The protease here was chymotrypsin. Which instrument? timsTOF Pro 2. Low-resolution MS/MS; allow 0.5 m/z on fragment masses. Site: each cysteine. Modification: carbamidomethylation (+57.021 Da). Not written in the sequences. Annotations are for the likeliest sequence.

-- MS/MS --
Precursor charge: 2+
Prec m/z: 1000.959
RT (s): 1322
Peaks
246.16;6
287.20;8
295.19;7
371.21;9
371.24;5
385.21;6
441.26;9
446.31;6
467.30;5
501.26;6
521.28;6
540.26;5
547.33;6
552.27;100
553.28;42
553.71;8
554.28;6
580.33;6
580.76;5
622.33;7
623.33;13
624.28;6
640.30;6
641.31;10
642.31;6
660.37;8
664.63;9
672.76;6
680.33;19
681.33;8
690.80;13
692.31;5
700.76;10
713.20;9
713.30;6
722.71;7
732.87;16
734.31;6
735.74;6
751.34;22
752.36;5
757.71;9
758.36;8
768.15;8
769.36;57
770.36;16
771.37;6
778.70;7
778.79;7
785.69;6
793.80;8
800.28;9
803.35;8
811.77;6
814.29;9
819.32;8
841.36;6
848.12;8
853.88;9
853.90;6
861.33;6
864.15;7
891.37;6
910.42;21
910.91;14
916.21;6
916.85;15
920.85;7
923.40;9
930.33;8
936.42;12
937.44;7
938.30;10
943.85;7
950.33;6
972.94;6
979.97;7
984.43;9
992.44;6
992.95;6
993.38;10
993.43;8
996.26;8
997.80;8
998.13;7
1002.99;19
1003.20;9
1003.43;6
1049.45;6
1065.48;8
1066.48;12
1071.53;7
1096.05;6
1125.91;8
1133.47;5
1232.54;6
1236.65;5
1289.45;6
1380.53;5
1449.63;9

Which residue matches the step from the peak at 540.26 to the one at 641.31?
A gap of 101.05 fits threonine (T), residue mass 101.05.

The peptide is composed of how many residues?
A total of 17 residues.

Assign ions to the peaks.
295.19 y2 +LY | 552.27 y4 +PC | 680.33 y5 +Q | 936.42 y7 +QQ | 1232.54 y10 +PAQ | 540.26 b5 | 641.31 b6 +T | 769.36 b7 +Q | 937.44 b9 +PA | 1065.48 b10 +Q | 1449.63 b13 +QQQ | 623.33 b6-H2O | 751.34 b7-H2O | 553.28 y4 13C | 642.31 b6 13C | 681.33 y5 13C | 770.36 b7 13C

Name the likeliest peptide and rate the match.
* QEPQGTQPAQQQQPCLY [very strong, 98%]

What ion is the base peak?
The peak at m/z 552.27 is assigned to y4, which represents the last 4 residues (PCLY), charge 1+.

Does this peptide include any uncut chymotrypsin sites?
Yes: after L16 (1 in all).